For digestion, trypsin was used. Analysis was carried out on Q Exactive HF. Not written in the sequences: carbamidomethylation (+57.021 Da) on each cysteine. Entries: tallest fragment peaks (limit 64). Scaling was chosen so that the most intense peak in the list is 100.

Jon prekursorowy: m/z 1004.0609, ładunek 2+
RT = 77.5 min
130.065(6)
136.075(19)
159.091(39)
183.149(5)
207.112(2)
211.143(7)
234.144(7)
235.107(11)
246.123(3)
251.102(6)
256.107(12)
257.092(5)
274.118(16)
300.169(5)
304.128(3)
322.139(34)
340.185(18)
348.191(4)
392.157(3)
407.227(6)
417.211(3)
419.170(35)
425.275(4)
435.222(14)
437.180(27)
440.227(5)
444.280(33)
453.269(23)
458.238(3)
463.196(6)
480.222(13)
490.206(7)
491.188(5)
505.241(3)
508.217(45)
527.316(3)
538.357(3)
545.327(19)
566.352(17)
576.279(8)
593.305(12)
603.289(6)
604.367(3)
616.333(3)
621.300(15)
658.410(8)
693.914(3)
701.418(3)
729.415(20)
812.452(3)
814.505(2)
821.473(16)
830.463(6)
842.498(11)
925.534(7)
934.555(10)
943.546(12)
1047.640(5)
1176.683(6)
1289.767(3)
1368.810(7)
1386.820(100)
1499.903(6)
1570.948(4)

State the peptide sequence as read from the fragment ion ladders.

The precursor ion at m/z 1004.0609 carries charge 2+, so its neutral mass is 2006.107 Da.

y series | from C-terminus | start H2O + H+ (19.018):
y2 234.144: +215.126 = maybe K + S; order not shown
y4 444.280: +210.136 = maybe L/I + P; order not shown
y5 545.327: +101.047 = T
y6 658.410: +113.083 = L/I
y7 821.473: +163.063 = Y
y8 934.555: +113.082 = L/I
y9 1047.640: +113.085 = L/I
y10 1176.683: +129.043 = E
y11 1289.767: +113.084 = L/I
y12 1386.820: +97.053 = P
y13 1499.903: +113.083 = L/I
y14 1570.948: +71.045 = A
Delta mass, final y ion to intact peptide (MH+): 436.17 = residues left unassigned

Series: b; read from: N-terminus; start: a proton (1.007):
b2 274.118: +273.111 = maybe C(+57.02) + L/I, or S + W; order not shown
b3 437.180: +163.062 = Y
b4 508.217: +71.037 = A
b5 621.300: +113.083 = L/I

These singly charged ions give only part of the sequence: <gap 273.111>YALPLELLYLT<gap 210.136><gap 215.126>. Read L as L or I.

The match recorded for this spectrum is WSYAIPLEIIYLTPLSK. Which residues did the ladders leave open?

273.111: WS, 273.111 by calculation
210.136: PL, 210.137 by calculation
215.126: SK, 215.127 by calculation
Calculated mass 2006.113 Da; observed 2006.107 Da.

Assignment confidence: secure, 99%
Assignments: 1386.820 y12, 508.217 b4, 159.091 immonium W, 419.170 b3-H2O, 322.139 SYA internal, 444.280 y4, 437.180 b3, 453.269 IPLE internal, 729.415 PLEIIY internal, 136.075 immonium Y, 545.327 y5, 340.185 PLE internal, 566.352 PLEII internal, 274.118 b2, 821.473 y7, 621.300 b5, 435.222 SYAI internal, 480.222 a4, 593.305 a5, 256.107 b2-H2O, 235.107 YA internal, 934.555 y8, 658.410 y6, 211.143 IP internal, 234.144 y2, 490.206 b4-H2O, 1368.810 y12-H2O, 603.289 b5-H2O, 251.102 SY internal, 1499.903 y13, 1176.683 y10, 1047.640 y9, 183.149 IP-CO internal, 425.275 LTPL internal, 348.191 YAI internal, 1570.948 y14, 304.128 SYA-H2O internal, 246.123 a2, 1289.767 y11, 693.914 y12^2, 527.316 y5-H2O, 207.112 YA-CO internal